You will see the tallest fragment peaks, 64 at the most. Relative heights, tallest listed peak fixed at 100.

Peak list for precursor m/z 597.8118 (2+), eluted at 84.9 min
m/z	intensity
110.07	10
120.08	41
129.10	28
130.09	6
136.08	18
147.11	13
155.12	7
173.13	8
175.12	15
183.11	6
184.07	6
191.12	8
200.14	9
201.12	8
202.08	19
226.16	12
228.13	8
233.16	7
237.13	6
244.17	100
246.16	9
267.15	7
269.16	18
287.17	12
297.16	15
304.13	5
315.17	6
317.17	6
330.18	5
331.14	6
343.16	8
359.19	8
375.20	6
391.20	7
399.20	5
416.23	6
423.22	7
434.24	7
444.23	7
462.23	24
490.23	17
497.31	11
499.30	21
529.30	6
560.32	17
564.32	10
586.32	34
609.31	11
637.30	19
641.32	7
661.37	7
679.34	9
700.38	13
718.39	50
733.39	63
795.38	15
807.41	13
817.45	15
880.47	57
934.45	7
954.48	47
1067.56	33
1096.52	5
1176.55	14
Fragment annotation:
imm(F): 120.08
y1-H2O: 129.10
y1-NH3: 130.09
y1: 147.11
internal SL-CO: 173.13
internal SL-H2O: 183.11
b3-H2O: 184.07
internal SL: 201.12
b3: 202.08
y2-H2O: 226.16
internal GGI: 228.13
y2: 244.17
a4: 287.17
b4-H2O: 297.16
b4: 315.17
internal GGID: 343.16
y3: 359.19
internal FGGI: 375.20
a5: 434.24
b5-H2O: 444.23
b5: 462.23
y5: 529.30
y6: 586.32
b6: 609.31
y7: 733.39
y8: 880.47
Top hit: GGSLFFGGIDPK - 99%
Mods: none
Elemental formula: C56H83N13O16
Theoretical neutral mass: 1193.6081 Da
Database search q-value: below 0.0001
Measured neutral mass: 1193.609 Da
Stretches of unproven order: G1-S3, G8-I9
Likely also present: LYNLALGGTAVGTGLNTR, charge 3, m/z 597.66; its peaks: y1 175.12, b3 391.20, y5 560.32, y6 661.37, y7 718.39, y8 817.45

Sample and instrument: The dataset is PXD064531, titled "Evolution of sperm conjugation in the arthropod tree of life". Recorded for this sample: organism: Cuerna striata; material: spermatostyles (pooled from several males); extract: SDS-PAGE gel slice, in-gel tryptic digest; fraction: gel slice 2. Proteolytic enzyme: trypsin. Data acquired on Orbitrap Fusion Lumos.